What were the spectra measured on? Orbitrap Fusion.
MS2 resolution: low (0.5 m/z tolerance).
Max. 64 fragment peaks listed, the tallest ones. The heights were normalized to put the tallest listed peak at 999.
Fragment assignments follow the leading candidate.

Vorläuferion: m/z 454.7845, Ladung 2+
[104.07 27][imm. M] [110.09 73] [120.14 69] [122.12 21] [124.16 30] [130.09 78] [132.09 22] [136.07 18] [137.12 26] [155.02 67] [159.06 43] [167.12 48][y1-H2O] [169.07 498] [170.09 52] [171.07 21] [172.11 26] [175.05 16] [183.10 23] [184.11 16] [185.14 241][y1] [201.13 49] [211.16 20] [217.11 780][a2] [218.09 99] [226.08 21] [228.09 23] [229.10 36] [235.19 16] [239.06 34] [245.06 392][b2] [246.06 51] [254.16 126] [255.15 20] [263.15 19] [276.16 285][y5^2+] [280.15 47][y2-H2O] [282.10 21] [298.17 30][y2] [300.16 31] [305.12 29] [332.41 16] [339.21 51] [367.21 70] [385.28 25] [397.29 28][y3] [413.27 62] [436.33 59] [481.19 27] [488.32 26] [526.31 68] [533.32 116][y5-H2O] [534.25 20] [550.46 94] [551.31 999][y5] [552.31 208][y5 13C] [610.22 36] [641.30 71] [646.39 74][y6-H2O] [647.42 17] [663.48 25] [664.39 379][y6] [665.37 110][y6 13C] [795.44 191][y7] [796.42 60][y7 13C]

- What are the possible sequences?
  IMLPGVLR[Label:13C(6)15N(4)] (99%)

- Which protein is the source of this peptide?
  H/ACA ribonucleoprotein complex subunit DKC1 (DKC1, O60832), residues 315 to 322.

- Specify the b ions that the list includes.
  b2.

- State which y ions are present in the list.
  y1, y2, y3, y5, y6 and y7.

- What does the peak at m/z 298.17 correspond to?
  Peak at m/z 298.17, assigned y2: the last 2 residues (LR), charge 1+.